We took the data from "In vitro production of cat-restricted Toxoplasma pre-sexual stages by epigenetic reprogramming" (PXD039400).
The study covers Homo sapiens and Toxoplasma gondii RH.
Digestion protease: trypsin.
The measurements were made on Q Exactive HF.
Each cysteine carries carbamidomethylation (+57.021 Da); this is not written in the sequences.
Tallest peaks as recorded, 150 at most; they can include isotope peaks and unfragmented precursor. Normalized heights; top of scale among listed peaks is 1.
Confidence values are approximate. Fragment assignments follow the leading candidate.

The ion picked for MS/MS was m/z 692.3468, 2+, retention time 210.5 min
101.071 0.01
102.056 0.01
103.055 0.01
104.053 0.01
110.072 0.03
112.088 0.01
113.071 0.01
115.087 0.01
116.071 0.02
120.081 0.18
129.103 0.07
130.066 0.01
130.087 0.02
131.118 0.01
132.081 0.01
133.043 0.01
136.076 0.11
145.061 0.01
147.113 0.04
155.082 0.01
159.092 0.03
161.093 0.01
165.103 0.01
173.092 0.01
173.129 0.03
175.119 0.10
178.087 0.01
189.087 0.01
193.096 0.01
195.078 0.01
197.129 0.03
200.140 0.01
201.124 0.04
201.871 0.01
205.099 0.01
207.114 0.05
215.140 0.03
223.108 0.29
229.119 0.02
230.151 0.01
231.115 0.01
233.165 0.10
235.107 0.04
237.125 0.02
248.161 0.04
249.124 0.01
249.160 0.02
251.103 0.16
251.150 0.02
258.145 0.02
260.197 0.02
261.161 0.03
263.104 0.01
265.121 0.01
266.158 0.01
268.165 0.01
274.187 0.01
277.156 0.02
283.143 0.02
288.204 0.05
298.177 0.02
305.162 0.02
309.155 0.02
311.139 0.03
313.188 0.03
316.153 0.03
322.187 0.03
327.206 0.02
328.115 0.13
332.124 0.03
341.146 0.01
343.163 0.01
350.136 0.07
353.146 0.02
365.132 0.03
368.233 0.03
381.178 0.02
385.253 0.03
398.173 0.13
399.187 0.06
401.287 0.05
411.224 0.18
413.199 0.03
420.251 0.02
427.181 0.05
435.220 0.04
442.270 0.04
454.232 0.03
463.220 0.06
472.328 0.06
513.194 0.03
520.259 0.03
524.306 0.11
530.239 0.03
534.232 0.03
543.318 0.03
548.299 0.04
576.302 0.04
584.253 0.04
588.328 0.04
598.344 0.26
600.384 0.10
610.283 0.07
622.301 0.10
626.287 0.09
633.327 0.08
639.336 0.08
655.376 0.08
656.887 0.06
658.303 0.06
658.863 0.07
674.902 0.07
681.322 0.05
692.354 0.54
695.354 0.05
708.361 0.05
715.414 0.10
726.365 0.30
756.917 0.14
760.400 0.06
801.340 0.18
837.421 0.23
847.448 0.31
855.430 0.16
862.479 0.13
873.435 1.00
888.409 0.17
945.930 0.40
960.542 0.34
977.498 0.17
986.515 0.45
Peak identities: 147.113 -> y1 | 248.161 -> y2 | 411.224 -> y3 | 524.306 -> y4 | 639.336 -> y5 | 726.365 -> y6 | 873.435 -> y7 | 986.515 -> y8 | 251.103 -> b2 | 398.173 -> b3 | 129.103 -> y1-18 | 130.087 -> y1-17 | 230.151 -> y2-18 | 622.301 -> y5-17 | 708.361 -> y6-18 | 855.430 -> y7-18 | 223.108 -> a2 | 316.153 -> internal SDI | 332.124 -> internal FSD-18 | 350.136 -> internal FSD | 463.220 -> internal IFSD | 120.081 -> imm(F) | 136.076 -> imm(Y)
Match: SYFIFSDIYTK
Confidence: secure, 99%
Modifications: none
Precursor mass error: +2.3 ppm
Matched intensity: 38%
Bonds covered: 9 of 10
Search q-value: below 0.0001
Species: Toxoplasma gondii
Observed mass: 1382.679 Da
Residues the ladder does not order: S1-Y2